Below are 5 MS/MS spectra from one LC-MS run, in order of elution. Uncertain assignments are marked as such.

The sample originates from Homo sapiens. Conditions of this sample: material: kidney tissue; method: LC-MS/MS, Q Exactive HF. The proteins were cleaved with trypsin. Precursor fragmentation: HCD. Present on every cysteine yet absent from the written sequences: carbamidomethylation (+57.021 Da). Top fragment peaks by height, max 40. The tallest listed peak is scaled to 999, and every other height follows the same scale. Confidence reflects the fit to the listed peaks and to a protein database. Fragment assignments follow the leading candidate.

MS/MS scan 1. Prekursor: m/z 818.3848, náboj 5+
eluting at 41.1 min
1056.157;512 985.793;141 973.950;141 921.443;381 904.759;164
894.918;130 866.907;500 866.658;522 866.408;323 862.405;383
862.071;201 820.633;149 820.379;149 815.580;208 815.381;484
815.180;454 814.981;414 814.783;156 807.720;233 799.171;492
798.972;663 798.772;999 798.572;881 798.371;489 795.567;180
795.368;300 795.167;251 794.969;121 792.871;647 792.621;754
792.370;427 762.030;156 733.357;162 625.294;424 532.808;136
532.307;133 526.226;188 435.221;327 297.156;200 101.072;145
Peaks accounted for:
imm Q 101.072
y8^2+ 435.221
b7 625.294
y22^3+ 762.030
y38^5+ 798.371
y38^5+ 13C 798.572
y38^5+ 13C2 798.772
y38^5+ 13C3 798.972
y23^3+ 807.720
prec-NH3^5+ 814.783
prec-NH3^5+ 13C 814.981
prec-NH3^5+ 13C2 815.180
prec-NH3^5+ 13C3 815.381
y24^3+ 862.071
y24^3+ 13C 862.405
y25^3+ 904.759
b10 921.443
y27^3+ 985.793
y29^3+ 1056.157
Best candidate: VPGGGEQPAQPNGWQYHSPSRPGSTAFPSQDGETGGHRR isolated at M+1 (50%)

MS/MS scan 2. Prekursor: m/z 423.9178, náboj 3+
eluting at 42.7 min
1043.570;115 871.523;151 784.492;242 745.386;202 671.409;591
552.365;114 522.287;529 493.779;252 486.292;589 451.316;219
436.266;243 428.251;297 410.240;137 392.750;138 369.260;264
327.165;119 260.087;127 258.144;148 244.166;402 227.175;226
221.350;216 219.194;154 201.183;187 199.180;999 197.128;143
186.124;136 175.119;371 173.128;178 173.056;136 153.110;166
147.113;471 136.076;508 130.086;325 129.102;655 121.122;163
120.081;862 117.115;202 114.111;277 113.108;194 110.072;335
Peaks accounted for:
y1-H2O 129.102
y1-NH3 130.086
y1 147.113
internal-GN(+0.98) 173.056
internal-GK 186.124
a2 199.180
b2 227.175
y2-H2O 258.144
internal-GN(+0.98)S 260.087
y7^2+ 392.750
y8^2+ 436.266
y4 486.292
y9^2+ 493.779
y10^2+ 522.287
y6 671.409
y7 784.492
y8 871.523
y10 1043.570
Best candidate: LIGN(+0.98)SLGKPLEK (99%)
Formula: C57H100N14O18
Species: Homo sapiens

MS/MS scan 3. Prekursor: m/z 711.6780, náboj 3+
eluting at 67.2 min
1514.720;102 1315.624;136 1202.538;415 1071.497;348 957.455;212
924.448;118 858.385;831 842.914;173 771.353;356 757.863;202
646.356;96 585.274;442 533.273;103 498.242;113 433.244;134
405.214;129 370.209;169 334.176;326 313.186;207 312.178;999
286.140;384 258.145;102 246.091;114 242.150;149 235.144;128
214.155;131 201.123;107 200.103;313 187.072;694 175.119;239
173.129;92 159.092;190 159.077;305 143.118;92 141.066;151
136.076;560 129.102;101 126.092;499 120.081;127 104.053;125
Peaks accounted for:
imm M 104.053
imm K(ac)-NH3 126.092
imm Y 136.076
imm K(ac) 143.118
a2 159.077
imm W 159.092
y1 175.119
b2 187.072
internal-AQ 200.103
internal-K(+42.01)A-CO 214.155
internal-K(+42.01)A 242.150
internal-MN 246.091
a3 258.145
b3 286.140
y2 312.178
internal-AQI 313.186
internal-YK(+42.01) 334.176
internal-K(+42.01)AQ 370.209
internal-YK(+42.01)A 405.214
internal-VYK(+42.01) 433.244
y4 498.242
internal-YK(+42.01)AQ 533.273
y5 585.274
y13^2+ 757.863
y6 771.353
y14^2+ 842.914
y7 858.385
y15^2+ 924.448
y8 957.455
y9 1071.497
y10 1202.538
y11 1315.624
y13 1514.720
Best candidate: GEVYK(+42.01)AQIMNVSWSADHR (99%)
Formula: C93H141N27O29S
Species: Homo sapiens

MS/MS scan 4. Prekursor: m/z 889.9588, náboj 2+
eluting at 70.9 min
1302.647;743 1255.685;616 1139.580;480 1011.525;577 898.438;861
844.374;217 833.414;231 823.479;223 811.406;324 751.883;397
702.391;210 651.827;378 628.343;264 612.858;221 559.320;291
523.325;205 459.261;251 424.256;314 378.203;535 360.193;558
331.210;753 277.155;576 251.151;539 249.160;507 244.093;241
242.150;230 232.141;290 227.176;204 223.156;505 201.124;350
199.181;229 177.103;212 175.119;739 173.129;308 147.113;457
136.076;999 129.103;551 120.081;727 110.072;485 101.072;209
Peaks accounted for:
imm Q 101.072
imm H 110.072
imm Y 136.076
internal-TV-CO 173.129
y1 175.119
internal-TV 201.124
y2 232.141
internal-QL 242.150
a2 249.160
b2 277.155
y3 331.210
b3-H2O 360.193
b3 378.203
b4-H2O 459.261
y5 559.320
y11^2+ 651.827
y13^2+ 751.883
y7 811.406
y14^2+ 833.414
y8 898.438
y9 1011.525
y10 1139.580
y11 1302.647
Best candidate: IYTVYQLSHDIDVGR (99%)
Formula: C80H123N21O25
Species: Homo sapiens

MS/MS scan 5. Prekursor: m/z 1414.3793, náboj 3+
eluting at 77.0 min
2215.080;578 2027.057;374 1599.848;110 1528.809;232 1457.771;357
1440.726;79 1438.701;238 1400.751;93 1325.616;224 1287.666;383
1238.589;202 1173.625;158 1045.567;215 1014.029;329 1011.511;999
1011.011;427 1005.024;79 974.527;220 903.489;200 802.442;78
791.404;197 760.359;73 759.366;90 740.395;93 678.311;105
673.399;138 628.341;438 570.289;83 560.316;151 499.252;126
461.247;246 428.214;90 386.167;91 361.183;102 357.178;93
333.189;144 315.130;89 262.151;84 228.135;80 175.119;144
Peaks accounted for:
y1 175.119
internal-LN 228.135
y2 262.151
internal-NEA 315.130
y3 333.189
internal-LNE 357.178
internal-NEAA 386.167
internal-LNEA 428.214
y4 461.247
y5 560.316
b5 628.341
y6 673.399
y7 802.442
y8 903.489
y9 974.527
y20-H2O^2+ 1005.024
y20^2+ 1014.029
y10 1045.567
y11 1173.625
y12 1287.666
y13 1400.751
y14 1457.771
y15 1528.809
y16 1599.848
y20 2027.057
Best candidate: (+43.01)-RLLSDSLPPSTGTFQEAQSRLNEAAAGLNQAATELVQASR (90%)
Formula: C178H294N56O64
Species: Homo sapiens